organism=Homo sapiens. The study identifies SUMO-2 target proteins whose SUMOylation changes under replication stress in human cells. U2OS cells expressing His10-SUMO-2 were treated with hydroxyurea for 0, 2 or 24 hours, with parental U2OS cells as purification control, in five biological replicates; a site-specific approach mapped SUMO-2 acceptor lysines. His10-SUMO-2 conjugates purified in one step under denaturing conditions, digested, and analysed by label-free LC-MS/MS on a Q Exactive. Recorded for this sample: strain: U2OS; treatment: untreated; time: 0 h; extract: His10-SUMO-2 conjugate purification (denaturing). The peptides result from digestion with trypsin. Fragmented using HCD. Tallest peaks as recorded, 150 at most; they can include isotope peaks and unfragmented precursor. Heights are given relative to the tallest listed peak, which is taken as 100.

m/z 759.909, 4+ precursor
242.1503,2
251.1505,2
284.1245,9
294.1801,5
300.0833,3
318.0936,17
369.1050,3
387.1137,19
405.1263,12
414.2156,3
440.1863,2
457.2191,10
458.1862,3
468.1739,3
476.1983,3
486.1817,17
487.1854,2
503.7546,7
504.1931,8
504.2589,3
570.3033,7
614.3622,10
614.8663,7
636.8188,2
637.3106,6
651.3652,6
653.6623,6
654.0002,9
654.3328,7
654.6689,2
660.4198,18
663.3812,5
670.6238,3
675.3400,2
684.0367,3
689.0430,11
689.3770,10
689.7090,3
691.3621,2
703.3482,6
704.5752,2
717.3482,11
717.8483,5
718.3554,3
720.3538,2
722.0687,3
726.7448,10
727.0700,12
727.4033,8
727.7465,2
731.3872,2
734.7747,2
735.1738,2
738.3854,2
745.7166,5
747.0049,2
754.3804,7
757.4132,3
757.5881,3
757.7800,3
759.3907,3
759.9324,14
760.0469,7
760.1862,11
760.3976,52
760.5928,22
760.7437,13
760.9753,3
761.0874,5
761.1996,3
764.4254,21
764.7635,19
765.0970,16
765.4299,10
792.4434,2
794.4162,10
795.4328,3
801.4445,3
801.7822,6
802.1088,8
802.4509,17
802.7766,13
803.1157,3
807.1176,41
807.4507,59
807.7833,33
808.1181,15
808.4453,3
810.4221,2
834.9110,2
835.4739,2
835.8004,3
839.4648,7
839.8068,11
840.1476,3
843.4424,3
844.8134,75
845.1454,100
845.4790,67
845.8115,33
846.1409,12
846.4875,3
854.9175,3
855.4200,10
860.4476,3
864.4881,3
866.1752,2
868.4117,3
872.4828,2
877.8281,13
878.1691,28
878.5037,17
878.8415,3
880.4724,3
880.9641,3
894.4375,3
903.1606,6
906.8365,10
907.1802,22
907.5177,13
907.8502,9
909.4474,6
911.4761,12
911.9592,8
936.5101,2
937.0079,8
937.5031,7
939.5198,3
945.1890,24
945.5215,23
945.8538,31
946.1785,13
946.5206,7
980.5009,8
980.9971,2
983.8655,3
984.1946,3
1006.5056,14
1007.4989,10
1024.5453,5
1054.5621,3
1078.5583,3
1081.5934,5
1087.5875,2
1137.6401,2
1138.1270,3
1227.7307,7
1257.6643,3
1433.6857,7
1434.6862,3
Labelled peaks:
660.4198,y(5)
792.4434,y(12)(2+)
689.0430,y(16)(3+)
726.7448,y(17)(3+) +L
764.4254,y(18)(3+) +L
807.1176,y(19)(3+) +Q
844.8134,y(20)(3+) +I
877.8281,y(21)(3+) +V
906.8365,y(22)(3+) +S
945.1890,y(23)(3+) +D
318.0936,b(3) +SDD
405.1263,b(4) +S
504.1931,b(5) +V
1024.5453,y(16)-NH3(2+)
1137.6401,y(18)-NH3(2+)
300.0833,b(3)-H2O
387.1137,b(4)-H2O
486.1817,b(5)-H2O
476.1983,a(5)
242.1503,int IQ
487.1854,b(5)-H2O M+1
689.3770,y(16)(3+) M+1
689.7090,y(16)(3+) M+2
764.7635,y(18)(3+) M+1
765.0970,y(18)(3+) M+2
765.4299,y(18)(3+) M+3
807.4507,y(19)(3+) M+1
807.7833,y(19)(3+) M+2
808.1181,y(19)(3+) M+3
845.1454,y(20)(3+) M+1
845.4790,y(20)(3+) M+2
845.8115,y(20)(3+) M+3
878.1691,y(21)(3+) M+1
878.5037,y(21)(3+) M+2
878.8415,y(21)(3+) M+3
945.5215,y(23)(3+) M+1
945.8538,y(23)(3+) M+2
Call: SDDSVIQLLNPNRQTIYFRDFRPLK as its M+1 isotope [very likely, 90%]
Modifications: none
Formula: C136H215N39O40
Share of listed intensity explained: 53%
Bonds covered: 10 of 24
From protein: Cell adhesion molecule 1 (CADM1, Q9BY67)
Organism: Homo sapiens
Order not shown by the fragments: S1-D2, N10-R13, Q14-D20, F21-K25